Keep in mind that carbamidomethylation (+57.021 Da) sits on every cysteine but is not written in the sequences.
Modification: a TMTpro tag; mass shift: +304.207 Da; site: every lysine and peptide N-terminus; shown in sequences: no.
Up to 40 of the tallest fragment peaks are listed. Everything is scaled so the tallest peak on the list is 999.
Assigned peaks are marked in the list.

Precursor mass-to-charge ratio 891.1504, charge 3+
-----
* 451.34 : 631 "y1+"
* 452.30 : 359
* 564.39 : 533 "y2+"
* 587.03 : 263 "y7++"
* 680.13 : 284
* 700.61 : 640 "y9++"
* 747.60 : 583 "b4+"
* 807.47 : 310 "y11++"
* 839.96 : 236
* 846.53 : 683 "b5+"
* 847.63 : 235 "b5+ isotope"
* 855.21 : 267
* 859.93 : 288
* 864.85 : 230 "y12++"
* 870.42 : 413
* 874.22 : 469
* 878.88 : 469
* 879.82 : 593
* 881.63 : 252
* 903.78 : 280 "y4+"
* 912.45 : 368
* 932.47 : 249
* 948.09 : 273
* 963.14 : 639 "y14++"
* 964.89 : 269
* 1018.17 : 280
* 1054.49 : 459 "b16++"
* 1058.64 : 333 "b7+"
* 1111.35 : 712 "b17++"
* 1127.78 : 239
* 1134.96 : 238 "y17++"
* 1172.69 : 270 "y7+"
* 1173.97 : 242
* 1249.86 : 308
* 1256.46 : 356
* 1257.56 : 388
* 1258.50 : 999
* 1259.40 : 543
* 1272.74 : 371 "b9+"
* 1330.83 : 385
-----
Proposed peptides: {"VDIDVPDVDVQGPDW(+15.99)HLK": "60%", "VDIDVPDVDVQGPDWH(+15.99)LK": "15%"}
Same sequence; the site is what is uncertain.

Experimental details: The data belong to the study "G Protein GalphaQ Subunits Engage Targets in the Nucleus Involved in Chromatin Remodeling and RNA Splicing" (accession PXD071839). The material is from Homo sapiens. Recorded for this sample: strain: HEK293A; material: cells; extract: streptavidin pulldown of biotinylated proteins; multiplexed conditions: Galphaq(Q209L)-TurboID, Galphaq(wild type)-TurboID, TurboID-CaaX control. For digestion, trypsin was used. Instrument and fragmentation method: Orbitrap Fusion, CID. Fragments were measured at unit resolution, so match them within 0.5 m/z.